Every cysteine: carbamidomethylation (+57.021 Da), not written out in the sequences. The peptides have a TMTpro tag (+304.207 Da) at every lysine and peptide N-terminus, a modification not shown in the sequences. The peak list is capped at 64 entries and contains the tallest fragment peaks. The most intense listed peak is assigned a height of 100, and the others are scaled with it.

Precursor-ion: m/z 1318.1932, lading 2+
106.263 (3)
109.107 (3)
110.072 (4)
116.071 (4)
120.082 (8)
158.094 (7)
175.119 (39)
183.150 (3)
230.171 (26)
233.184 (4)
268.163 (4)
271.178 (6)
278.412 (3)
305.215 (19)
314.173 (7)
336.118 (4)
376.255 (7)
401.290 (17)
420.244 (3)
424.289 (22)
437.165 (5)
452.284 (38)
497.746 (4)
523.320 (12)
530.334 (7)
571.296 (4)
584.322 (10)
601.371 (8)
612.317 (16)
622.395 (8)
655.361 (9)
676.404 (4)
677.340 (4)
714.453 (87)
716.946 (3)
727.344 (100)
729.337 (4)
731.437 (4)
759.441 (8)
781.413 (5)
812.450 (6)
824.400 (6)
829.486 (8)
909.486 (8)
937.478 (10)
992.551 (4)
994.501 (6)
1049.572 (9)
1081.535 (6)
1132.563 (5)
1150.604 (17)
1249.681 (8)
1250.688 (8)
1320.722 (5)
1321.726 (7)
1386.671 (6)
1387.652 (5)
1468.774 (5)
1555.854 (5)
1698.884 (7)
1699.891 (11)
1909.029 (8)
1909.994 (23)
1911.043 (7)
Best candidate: FCDPLGSSFAVTGYDLAEILR (90%)
Modifications: only the fixed ones
Molecular formula: C113[13C]7H184N26[15N]2O36S
Share of listed intensity explained: 74%
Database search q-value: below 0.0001
Order not shown by the fragments: S8-F9
Annotated peaks: F immonium = 120.082, y(1)-NH3 = 158.094, y(1) = 175.119, y(2)-NH3 = 271.178, whole tag = 305.215, int. LAE = 314.173, int. GYD = 336.118, y(3) = 401.290, a(1) = 424.289, b(1) = 452.284, y(4) = 530.334, a(2) = 584.322, y(5) = 601.371, b(2) = 612.317, y(6) = 714.453, b(3) = 727.344, y(7)-NH3 = 812.450, b(4) = 824.400, y(7) = 829.486, a(5) = 909.486, b(5) = 937.478, y(8) = 992.551, b(6) = 994.501, y(9) = 1049.572, b(7) = 1081.535, y(10) = 1150.604, y(11) = 1249.681, y(11) isotope = 1250.688, y(12) = 1320.722, y(12) isotope = 1321.726, b(10) = 1386.671, y(16) = 1698.884, y(16) isotope = 1699.891, y(18) = 1909.029

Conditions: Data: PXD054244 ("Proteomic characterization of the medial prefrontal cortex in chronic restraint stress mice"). Organism: Mus musculus. Recorded for this sample: material: medial prefrontal cortex. The digest was prepared with trypsin. MS/MS acquired on Orbitrap Fusion Lumos.